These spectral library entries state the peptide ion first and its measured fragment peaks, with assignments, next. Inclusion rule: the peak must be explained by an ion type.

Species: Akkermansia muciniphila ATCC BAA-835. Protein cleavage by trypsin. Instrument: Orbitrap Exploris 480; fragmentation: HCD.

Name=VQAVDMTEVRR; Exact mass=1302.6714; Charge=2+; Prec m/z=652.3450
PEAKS
112.09: 17 imm(R-NH3)
175.12: 77 y1
211.11: 15 b2-NH3
228.13: 60 b2
299.17: 45 b3
396.21: 100 y6^2+
430.29: 14 y3
538.78: 21 y9^2+
594.30: 16 y10-NH3^2+
602.81: 28 y10^2+
644.31: 17 b6
774.40: 16 y6-NH3
791.42: 32 y6
889.42: 31 y7-NH3
906.45: 26 y7
988.49: 17 y8-NH3
1005.51: 12 y8
1059.52: 36 y9-NH3
1076.55: 32 y9
1129.57: 24 b10
END
P(correct): 0.99

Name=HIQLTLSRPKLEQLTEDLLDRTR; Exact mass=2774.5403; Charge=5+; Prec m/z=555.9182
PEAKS
101.07: 21 imm(Q)
102.06: 31 imm(E)
110.07: 74 imm(H)
175.12: 23 y1
223.16: 46 a2
251.15: 35 b2
387.23: 50 y6^2+
444.75: 22 y7^2+
509.27: 47 y8^2+
552.31: 26 precursor-H2O^5+
552.52: 32 precursor-NH3^5+
553.32: 21 b14^3+
559.79: 100 y9^2+
575.32: 32 b5-H2O
616.33: 87 y10^2+
671.86: 27 y11-NH3^2+
680.37: 30 y11^2+
728.42: 39 y18^3+
762.10: 23 y19^3+
799.79: 37 y20^3+
END
P(correct): 0.99

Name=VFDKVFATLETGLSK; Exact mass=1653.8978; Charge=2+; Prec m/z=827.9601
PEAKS
102.06: 6 imm(E)
120.08: 28 imm(F)
129.10: 70 y1-H2O
147.11: 7 y1
219.15: 17 a2
234.15: 11 y2
244.13: 35 DK internal
247.14: 10 b2
343.20: 7 DKV internal
362.17: 13 b3
391.20: 8 FDK internal
404.25: 10 y4
490.27: 26 b4
505.30: 19 y5
571.32: 15 b5-H2O
589.34: 41 b5
634.34: 12 y6
647.38: 9 y12^2+
704.89: 9 y13^2+
736.41: 10 b6
747.43: 11 y7
778.42: 9 y14^2+
807.45: 8 b7
818.94: 9 precursor-H2O^2+
819.45: 10 precursor-NH3^2+
848.47: 22 y8
901.49: 6 y9-H2O
919.51: 35 y9
1048.56: 11 y10-H2O
1066.58: 100 y10
1165.65: 45 y11
1293.76: 5 y12
1308.68: 6 b12
1408.77: 8 y13
END
P(correct): 0.99

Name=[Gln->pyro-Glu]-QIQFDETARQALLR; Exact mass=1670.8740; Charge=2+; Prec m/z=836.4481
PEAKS
101.07: 14 imm(Q)
112.09: 5 imm(R-NH3)
120.08: 11 imm(F)
158.09: 7 y1-NH3
175.12: 56 y1
197.13: 8 a2
225.12: 5 b2
271.18: 9 y2-NH3
288.20: 6 y2
353.18: 43 b3
401.29: 5 y3
464.79: 20 y8^2+
472.33: 6 y4
500.25: 4 b4
529.31: 100 y9^2+
586.82: 5 y10^2+
600.38: 12 y5
615.28: 5 b5
660.36: 6 y11^2+
739.45: 10 y6-NH3
810.50: 9 y7-NH3
827.44: 15 precursor-H2O^2+
827.93: 27 precursor-NH3^2+
911.54: 16 y8-NH3
1072.51: 7 b9
1155.61: 16 y10-NH3
1271.59: 7 b11
1302.67: 10 y11-NH3
1384.68: 11 b12
1497.78: 18 b13
END
P(correct): 0.99

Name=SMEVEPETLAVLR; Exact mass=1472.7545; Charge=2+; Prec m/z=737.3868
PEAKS
102.05: 5 imm(E)
104.05: 4 imm(M)
175.12: 8 y1
191.08: 19 a2
199.11: 2 EP-CO internal
201.12: 5 EV-CO internal
211.11: 3 EV-H2O internal
215.14: 4 TL internal
219.08: 20 b2
227.10: 3 EP internal
229.12: 7 EV internal
261.09: 3 ME internal
288.20: 3 y2
330.11: 3 b3-H2O
348.12: 33 b3
358.16: 2 EVE internal
387.27: 2 y3
419.19: 3 a4
447.19: 8 b4
449.77: 8 y8^2+
458.31: 4 y4
571.39: 3 y5
672.44: 6 y6
801.49: 3 y7
898.54: 100 y8
1009.56: 4 y9-H2O
1027.58: 34 y9
1126.65: 18 y10
1255.69: 9 y11
END
P(correct): 0.99

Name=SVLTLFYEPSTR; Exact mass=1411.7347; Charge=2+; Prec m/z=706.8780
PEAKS
120.08: 3 imm(F)
159.11: 23 a2
175.12: 4 y1
187.11: 30 b2
187.15: 7 LT-CO internal
197.13: 6 LT-H2O internal
215.14: 12 LT internal
233.17: 2 LF-CO internal
261.16: 2 LF internal
276.17: 1 y2
282.18: 2 b3-H2O
300.19: 13 b3
311.14: 1 FY internal
362.21: 2 TLF internal
383.23: 26 b4-H2O
401.24: 14 b4
443.22: 6 y4-NH3
460.25: 40 y4
486.33: 2 a5
496.31: 10 b5-H2O
514.33: 3 b5
571.29: 1 y5-H2O
589.29: 20 y5
604.82: 2 y10-H2O^2+
643.38: 3 b6-H2O
697.87: 2 precursor-H2O^2+
752.36: 57 y6
899.43: 100 y7
1012.51: 41 y8
1113.56: 43 y9
1208.63: 2 y10-H2O
1226.64: 15 y10
END
P(correct): 0.99